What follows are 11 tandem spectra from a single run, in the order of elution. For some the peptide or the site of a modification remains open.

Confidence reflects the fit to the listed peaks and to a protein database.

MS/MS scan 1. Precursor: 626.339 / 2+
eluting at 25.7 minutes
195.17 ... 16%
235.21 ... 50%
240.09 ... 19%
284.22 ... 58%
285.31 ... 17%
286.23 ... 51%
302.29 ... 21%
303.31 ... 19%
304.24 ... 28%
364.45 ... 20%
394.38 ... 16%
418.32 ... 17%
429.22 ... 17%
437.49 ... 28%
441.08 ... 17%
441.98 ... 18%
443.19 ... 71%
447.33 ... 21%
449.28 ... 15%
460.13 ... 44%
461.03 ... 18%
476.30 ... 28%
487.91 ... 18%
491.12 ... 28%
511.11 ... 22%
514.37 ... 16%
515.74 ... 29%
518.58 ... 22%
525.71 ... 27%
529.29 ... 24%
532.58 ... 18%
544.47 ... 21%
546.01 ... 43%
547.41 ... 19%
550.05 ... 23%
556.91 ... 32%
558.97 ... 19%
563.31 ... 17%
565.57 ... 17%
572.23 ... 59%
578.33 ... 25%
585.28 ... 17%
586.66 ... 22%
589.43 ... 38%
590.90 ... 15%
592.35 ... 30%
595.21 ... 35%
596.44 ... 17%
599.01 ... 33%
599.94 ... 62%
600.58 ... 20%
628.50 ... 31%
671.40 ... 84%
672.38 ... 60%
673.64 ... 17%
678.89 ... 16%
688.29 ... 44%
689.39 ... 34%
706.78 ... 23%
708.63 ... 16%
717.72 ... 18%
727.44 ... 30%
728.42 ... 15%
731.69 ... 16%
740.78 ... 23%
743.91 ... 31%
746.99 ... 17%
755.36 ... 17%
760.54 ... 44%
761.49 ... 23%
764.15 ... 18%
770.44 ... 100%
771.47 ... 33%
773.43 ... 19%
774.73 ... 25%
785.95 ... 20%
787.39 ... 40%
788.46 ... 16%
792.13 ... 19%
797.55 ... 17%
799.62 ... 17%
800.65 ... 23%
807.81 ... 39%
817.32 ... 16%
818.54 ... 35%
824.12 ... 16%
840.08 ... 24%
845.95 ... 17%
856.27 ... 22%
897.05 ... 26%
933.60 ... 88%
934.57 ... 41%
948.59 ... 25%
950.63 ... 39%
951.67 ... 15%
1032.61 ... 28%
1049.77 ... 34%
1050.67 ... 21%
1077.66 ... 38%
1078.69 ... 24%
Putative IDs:
* TTVYVVERER, probability 0.98
PTMs: none; Matched intensity: 19%; Cleavages seen: 8 of 9; Order not fixed by the main ion series: none
Assigned peaks: 284.22 b3-H2O | 302.29 b3 | 304.24 y2 | 447.33 b4-H2O | 460.13 y3 | 461.03 y3 iso1 | 589.43 y4 | 688.29 y5 | 787.39 y6 | 788.46 y6 iso1 | 948.59 b8 | 950.63 y7 | 951.67 y7 iso1 | 1049.77 y8 | 1050.67 y8 iso1 | 1077.66 b9 | 1078.69 b9 iso1

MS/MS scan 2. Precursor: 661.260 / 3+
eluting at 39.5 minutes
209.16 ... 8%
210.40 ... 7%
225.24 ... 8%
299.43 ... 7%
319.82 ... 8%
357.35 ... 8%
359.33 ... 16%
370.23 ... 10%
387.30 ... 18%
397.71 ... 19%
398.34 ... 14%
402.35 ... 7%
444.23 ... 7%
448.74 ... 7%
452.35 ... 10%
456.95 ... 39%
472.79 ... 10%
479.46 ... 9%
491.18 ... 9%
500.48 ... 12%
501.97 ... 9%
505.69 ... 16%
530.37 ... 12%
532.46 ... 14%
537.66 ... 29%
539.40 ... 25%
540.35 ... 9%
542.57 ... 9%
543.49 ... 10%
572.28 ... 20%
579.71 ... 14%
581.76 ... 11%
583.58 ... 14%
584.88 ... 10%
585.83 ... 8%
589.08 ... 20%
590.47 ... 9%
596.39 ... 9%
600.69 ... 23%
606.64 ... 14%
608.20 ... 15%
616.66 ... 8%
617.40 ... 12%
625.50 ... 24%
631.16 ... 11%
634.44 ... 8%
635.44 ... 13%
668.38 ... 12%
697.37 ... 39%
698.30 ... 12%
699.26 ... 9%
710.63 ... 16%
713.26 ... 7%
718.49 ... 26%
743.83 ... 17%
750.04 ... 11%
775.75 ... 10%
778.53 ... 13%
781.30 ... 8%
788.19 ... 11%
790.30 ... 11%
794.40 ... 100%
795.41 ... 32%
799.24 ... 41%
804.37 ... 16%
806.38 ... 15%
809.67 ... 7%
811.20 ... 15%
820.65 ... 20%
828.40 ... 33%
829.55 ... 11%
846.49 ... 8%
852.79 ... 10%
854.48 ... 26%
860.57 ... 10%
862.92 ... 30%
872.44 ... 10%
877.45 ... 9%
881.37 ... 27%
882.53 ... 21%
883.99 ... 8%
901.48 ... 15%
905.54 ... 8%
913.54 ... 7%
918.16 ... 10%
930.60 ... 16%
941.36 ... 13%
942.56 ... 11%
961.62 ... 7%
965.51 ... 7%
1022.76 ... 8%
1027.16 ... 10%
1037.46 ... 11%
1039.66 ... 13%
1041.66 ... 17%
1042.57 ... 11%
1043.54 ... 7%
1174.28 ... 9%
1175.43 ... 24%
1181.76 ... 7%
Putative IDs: none found

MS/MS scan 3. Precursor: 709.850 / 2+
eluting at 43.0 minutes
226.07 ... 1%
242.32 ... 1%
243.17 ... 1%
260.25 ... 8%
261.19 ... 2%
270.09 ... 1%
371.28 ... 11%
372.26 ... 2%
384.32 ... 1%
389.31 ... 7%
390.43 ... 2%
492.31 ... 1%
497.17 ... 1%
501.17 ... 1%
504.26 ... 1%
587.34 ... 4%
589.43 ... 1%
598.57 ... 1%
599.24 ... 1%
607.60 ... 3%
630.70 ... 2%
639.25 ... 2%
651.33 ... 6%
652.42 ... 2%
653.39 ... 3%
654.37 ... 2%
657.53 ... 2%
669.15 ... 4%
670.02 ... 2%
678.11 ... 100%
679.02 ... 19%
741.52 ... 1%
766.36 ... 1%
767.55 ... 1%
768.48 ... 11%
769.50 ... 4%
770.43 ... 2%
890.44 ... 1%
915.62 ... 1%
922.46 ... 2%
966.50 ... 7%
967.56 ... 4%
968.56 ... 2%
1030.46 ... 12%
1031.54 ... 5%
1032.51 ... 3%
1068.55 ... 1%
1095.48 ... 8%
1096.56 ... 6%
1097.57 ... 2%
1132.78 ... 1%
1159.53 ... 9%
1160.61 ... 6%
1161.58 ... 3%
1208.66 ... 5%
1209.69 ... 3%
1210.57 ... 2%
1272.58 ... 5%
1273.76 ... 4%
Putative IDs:
* (+42.01)-VQNIRDM(+15.99)DELK, probability 0.99
PTMs: acetylation on the N-terminus and oxidation on M7; Matched intensity: 32%; Cleavages seen: 6 of 10; Order not fixed by the main ion series: V1-R5
Assigned peaks: 260.25 y2 | 371.28 y3-H2O | 389.31 y3 | 390.43 y3 iso1 | 504.26 y4 | 651.33 y5 | 652.42 y5 iso1 | 653.39 b5 | 654.37 b5 iso1 | 768.48 b6 | 769.50 b6 iso1 | 1030.46 b8 | 1031.54 b8 iso1 | 1159.53 b9 | 1160.61 b9 iso1 | 1272.58 b10 | 1273.76 b10 iso1

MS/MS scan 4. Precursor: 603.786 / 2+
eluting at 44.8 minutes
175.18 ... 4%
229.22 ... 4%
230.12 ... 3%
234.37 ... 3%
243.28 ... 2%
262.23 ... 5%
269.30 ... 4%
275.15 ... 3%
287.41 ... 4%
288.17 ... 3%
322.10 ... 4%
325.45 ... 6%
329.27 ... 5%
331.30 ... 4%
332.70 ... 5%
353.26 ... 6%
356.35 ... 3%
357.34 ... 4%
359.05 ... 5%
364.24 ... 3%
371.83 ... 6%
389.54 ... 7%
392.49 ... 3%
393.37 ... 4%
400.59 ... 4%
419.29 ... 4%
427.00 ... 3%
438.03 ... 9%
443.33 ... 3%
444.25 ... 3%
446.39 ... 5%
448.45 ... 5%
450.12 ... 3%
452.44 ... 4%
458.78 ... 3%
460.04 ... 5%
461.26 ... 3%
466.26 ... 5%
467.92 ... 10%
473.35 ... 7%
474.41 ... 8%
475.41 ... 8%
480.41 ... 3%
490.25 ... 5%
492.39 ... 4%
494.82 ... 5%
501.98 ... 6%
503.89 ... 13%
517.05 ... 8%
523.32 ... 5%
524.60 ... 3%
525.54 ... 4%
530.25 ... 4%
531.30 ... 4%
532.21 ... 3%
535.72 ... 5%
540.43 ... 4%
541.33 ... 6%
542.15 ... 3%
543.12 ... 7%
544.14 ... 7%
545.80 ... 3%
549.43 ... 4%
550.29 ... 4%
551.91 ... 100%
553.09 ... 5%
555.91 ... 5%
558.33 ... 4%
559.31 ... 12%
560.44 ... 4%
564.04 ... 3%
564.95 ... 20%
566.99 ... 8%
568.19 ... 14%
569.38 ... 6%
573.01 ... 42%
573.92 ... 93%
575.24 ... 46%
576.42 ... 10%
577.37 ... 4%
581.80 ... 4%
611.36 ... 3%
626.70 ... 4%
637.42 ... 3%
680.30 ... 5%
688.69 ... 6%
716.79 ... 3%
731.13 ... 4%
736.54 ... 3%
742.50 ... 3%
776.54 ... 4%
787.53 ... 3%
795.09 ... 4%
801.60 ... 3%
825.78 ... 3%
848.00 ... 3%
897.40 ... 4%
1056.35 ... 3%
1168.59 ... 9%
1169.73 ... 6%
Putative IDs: not identified

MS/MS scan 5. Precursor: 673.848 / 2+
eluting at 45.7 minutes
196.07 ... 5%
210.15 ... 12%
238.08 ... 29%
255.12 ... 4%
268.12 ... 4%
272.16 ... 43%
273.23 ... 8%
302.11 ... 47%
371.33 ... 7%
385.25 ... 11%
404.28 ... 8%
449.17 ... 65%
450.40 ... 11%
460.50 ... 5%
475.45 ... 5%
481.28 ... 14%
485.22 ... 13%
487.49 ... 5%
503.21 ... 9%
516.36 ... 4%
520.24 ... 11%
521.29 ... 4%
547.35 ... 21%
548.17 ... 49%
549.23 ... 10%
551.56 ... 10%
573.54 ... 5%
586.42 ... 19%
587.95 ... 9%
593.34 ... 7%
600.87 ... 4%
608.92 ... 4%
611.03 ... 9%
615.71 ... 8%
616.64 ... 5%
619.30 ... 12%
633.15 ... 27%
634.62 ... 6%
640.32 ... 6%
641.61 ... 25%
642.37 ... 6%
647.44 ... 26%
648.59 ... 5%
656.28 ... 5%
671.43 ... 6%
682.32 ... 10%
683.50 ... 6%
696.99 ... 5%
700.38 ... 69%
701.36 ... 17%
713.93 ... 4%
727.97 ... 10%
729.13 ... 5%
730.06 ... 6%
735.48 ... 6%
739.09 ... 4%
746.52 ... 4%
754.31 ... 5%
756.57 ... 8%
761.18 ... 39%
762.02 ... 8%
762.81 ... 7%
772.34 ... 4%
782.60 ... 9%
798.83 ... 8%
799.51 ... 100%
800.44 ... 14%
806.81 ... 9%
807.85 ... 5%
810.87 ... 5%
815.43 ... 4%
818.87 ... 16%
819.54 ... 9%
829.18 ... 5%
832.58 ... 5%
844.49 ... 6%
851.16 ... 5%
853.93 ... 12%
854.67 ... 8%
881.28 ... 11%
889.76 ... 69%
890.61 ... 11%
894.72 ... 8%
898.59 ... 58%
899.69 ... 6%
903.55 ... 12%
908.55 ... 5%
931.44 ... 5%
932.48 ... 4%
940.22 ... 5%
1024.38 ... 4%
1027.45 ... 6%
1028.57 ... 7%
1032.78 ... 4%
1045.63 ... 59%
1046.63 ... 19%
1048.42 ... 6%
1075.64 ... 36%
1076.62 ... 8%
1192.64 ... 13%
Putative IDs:
* NKDVAAEAVTGSGK, probability 0.30
Assigned peaks: 449.17 y5 | 548.17 y6 | 549.23 y6 iso1 | 619.30 y7 | 799.51 b8 | 800.44 b8 iso1 | 819.54 y9 | 881.28 b9-NH3 | 898.59 b9 | 899.69 b9 iso1

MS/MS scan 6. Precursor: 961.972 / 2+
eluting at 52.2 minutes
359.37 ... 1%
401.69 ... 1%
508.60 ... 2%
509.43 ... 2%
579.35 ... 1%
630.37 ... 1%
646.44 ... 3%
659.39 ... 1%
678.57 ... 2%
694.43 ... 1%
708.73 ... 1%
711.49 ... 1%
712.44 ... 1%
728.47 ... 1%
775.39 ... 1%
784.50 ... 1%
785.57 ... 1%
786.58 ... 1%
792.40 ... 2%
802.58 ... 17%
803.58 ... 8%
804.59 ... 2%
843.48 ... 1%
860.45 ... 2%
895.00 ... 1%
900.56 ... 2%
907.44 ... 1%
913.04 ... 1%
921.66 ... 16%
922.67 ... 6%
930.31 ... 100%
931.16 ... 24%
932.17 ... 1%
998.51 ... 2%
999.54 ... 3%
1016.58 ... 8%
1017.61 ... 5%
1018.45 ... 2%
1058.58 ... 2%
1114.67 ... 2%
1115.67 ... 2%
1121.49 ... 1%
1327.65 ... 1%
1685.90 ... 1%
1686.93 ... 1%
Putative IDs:
* NVM(+15.99)FANVDVDSARELAR, probability 0.90
PTMs: oxidation on M3; Matched intensity: 20%; Cleavages seen: 2 of 16; Order not fixed by the main ion series: N1-D8, V9-D10, S11-R17
Assigned peaks: 802.58 y7 | 803.58 y7 iso1 | 998.51 y9-H2O | 999.54 y9-NH3 | 1016.58 y9 | 1017.61 y9 iso1 | 1114.67 y10-NH3 | 1115.67 y10-NH3 iso1

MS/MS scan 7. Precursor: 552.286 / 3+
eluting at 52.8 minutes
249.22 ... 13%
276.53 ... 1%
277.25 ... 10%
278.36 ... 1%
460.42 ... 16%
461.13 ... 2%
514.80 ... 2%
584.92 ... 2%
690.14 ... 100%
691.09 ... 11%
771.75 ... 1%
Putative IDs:
* KM(+15.99)SMKIRPFFPEQ, probability 0.75
* KMSM(+15.99)KIRPFFPEQ, probability 0.15
The doubt is over which residue is modified.
Assigned peaks (best match): 461.13 y7^2 | 690.14 y11^2 or b11^2

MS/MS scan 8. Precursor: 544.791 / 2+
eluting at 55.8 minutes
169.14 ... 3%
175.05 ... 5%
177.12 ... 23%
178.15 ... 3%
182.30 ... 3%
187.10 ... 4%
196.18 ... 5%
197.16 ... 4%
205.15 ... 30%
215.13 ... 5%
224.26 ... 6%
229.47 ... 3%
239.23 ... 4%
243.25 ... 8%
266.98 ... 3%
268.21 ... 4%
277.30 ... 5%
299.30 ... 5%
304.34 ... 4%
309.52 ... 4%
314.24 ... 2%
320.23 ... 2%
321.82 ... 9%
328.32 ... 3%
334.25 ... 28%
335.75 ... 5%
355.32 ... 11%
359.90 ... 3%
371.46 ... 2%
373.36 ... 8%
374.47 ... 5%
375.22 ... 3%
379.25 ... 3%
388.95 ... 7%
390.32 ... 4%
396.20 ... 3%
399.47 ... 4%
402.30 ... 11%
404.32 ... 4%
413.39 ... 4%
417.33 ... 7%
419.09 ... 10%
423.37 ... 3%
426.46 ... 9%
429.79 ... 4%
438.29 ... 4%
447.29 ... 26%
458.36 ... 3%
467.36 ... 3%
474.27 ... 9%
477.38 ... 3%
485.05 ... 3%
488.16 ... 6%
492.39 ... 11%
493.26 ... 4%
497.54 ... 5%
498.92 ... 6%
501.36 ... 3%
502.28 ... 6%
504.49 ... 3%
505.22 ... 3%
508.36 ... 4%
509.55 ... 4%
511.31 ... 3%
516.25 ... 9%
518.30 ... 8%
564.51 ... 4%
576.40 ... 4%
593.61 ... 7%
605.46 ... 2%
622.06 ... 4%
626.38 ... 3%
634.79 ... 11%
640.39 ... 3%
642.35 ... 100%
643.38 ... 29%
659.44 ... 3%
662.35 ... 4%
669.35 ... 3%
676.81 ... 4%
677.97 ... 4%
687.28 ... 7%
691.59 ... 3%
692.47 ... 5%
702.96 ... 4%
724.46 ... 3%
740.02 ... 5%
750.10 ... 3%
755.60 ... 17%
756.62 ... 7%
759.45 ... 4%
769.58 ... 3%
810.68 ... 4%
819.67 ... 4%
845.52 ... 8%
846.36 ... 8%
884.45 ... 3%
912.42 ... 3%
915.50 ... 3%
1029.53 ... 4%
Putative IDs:
* GFELPAGIER, probability 0.99
PTMs: none; Matched intensity: 43%; Cleavages seen: 5 of 9; Order not fixed by the main ion series: G1-F2, P5-A6, I8-R10
Assigned peaks: 177.12 a2 | 187.10 b2-H2O | 205.15 b2 | 321.82 y6^2 | 334.25 b3 | 417.33 y3 | 447.29 b4 | 474.27 y4 | 516.25 y9^2 or a5 | 642.35 y6 | 643.38 y6 iso1 | 755.60 y7 | 756.62 y7 iso1 | 884.45 y8

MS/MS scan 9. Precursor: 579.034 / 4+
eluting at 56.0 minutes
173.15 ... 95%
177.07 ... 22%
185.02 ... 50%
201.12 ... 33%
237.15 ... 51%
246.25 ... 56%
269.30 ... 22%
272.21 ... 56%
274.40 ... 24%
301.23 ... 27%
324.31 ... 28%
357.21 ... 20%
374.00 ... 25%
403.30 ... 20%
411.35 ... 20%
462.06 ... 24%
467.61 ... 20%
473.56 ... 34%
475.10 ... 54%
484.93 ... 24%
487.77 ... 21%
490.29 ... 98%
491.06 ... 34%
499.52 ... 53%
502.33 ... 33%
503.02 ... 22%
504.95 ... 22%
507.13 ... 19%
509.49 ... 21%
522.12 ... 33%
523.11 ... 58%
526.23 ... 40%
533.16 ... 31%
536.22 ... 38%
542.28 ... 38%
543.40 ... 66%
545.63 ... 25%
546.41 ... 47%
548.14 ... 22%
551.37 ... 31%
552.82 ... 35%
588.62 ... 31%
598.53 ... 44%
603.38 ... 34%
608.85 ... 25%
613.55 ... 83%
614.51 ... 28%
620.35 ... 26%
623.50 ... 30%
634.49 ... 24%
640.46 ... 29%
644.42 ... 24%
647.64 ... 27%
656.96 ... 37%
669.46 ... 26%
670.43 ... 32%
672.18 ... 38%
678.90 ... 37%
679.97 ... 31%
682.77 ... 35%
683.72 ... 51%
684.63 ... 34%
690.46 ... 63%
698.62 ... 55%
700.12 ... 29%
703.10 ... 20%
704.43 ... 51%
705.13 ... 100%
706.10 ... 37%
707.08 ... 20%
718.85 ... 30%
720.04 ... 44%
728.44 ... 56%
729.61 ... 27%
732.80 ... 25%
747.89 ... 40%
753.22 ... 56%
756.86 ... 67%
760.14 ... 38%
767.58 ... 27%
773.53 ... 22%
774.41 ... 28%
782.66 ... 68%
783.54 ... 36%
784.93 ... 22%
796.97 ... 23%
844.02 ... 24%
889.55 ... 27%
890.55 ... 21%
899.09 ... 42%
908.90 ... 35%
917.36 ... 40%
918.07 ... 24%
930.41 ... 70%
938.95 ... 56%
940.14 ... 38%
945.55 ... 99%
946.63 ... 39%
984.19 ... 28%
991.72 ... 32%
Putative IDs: unassigned

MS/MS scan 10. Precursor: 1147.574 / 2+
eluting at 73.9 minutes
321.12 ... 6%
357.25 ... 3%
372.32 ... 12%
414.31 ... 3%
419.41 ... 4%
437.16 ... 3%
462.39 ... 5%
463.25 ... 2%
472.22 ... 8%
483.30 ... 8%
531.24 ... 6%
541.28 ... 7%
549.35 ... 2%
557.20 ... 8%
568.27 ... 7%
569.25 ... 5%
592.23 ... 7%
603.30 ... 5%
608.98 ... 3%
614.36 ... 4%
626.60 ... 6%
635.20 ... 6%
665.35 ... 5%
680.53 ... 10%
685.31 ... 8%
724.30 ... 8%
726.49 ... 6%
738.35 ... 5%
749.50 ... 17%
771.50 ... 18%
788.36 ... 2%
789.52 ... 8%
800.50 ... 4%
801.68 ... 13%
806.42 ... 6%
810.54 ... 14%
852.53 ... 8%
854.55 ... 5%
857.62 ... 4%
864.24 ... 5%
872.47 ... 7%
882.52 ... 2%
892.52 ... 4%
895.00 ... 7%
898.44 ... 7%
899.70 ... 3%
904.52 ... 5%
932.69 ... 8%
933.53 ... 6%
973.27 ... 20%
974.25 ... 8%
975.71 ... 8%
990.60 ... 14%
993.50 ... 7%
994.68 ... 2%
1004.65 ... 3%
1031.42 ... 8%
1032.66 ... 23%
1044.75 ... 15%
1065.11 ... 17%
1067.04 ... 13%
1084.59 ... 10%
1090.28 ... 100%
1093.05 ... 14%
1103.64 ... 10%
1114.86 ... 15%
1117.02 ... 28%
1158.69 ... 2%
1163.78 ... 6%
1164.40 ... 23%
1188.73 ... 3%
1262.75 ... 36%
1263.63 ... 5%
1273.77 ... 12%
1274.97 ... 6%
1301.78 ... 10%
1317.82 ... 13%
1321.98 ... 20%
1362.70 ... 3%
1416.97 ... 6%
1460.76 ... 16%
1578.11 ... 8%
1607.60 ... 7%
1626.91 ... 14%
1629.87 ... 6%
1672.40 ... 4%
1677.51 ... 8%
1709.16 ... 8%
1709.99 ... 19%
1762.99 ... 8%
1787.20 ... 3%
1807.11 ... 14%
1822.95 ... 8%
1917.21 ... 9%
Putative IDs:
* DRAENTFVVVGITSWGVGC(+57.02)AR, probability 0.99
PTMs: carbamidomethylation on C19; Matched intensity: 31%; Cleavages seen: 9 of 20; Order not fixed by the main ion series: R2-E4, T6-F7, S14-R21
Assigned peaks: 472.22 b4 | 568.27 b5-H2O | 788.36 y7-NH3 | 806.42 a7 | 892.52 y8 | 993.50 y9 | 994.68 y9 iso1 | 1004.65 a9 | 1032.66 b9 | 1090.28 y20^2 | 1103.64 a10 | 1163.78 y11 | 1188.73 b11 | 1262.75 y12 | 1263.63 y12 iso1 | 1273.77 a12 | 1301.78 b12 | 1460.76 y14 | 1709.16 y16 | 1822.95 y17

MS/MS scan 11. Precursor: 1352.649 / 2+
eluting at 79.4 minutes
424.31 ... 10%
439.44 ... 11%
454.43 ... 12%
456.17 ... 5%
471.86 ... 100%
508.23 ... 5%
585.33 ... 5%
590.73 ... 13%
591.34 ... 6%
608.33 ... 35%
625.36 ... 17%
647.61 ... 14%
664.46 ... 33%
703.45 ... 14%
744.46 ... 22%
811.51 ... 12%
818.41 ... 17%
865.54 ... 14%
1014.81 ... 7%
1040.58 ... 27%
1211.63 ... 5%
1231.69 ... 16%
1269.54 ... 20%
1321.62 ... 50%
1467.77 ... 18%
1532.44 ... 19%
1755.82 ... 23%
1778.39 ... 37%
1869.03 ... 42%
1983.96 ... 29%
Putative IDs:
* NLNPSVPNLC(+57.02)QMYC(+57.02)SDLLNPNLK, probability 0.90
PTMs: carbamidomethylation on C10 and carbamidomethylation on C14; Matched intensity: 35%; Cleavages seen: 7 of 22; Order not fixed by the main ion series: N1-P4, S5-V6, P7-N8, C10-Q11, M12-D16, N19-K23
Assigned peaks: 439.44 b4 | 454.43 y4-NH3 | 508.23 b5-H2O | 585.33 y5 | 608.33 b6-NH3 | 625.36 b6 | 811.51 y7 | 818.41 b8-H2O | 1040.58 y17^2 | 1467.77 y12 | 1755.82 y14 | 1869.03 y15

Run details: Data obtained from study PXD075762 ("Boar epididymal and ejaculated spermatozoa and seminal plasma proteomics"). Sample source (organism): Sus scrofa domesticus. Recorded for this sample: strain: Pietrain; material: epididymal spermatozoa; health: mature fertile; fraction: gel band 18; extract: SDS extraction, SDS-PAGE in-gel tryptic digest. Peptides were produced with trypsin as the protease. Data were collected with CID fragmentation on LTQ Orbitrap Velos. The fragment scans are low resolution (about ±0.5 m/z).